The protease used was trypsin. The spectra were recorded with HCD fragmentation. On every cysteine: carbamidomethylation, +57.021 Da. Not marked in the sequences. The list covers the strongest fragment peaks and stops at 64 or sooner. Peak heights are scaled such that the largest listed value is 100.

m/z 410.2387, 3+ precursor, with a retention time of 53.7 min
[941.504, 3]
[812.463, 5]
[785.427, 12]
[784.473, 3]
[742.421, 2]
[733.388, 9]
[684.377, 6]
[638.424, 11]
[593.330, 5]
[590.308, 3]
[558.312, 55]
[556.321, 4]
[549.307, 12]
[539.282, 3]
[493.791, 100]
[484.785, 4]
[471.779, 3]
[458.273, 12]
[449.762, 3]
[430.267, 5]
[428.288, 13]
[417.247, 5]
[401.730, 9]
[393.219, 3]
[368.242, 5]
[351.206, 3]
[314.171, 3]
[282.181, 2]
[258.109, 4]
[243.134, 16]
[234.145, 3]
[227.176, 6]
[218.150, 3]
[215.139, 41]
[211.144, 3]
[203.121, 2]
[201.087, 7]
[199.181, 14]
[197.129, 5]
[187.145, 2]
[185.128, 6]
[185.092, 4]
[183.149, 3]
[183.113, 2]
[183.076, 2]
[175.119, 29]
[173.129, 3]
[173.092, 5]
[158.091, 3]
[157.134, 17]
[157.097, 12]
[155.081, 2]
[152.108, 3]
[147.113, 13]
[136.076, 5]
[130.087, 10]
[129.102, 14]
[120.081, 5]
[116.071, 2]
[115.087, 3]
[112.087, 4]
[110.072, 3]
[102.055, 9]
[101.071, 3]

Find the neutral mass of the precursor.
1227.694 Da, from (m/z − 1.00728) × 3.

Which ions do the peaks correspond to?
  493.79 y8(2+)
  558.31 y9(2+)
  215.14 a2
  175.12 y1
  157.13 internal AL-CO
  243.13 b2
  549.31 y9-H2O(2+)
  458.27 y7(2+)
  785.43 y6-NH3
  102.06 Imm-E
  401.73 y6(2+)
  201.09 internal EA
  185.13 internal AL
  684.38 y5-NH3
  812.46 b7
  417.25 y3
  173.09 internal EA-CO
  484.79 y8-H2O(2+)
  556.32 y4-NH3
  112.09 Imm-R-NH3
  393.22 y6-NH3(2+)
  351.21 y5(2+)
  314.17 b3
  158.09 y1-NH3
  101.07 Imm-Q
  784.47 a7
  449.76 y7-NH3(2+)
  183.08 internal EA-H2O

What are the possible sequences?
LEALTQRLER
Est. probability: 99%
Other possibilities: nothing close

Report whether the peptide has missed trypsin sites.
1, located after R7.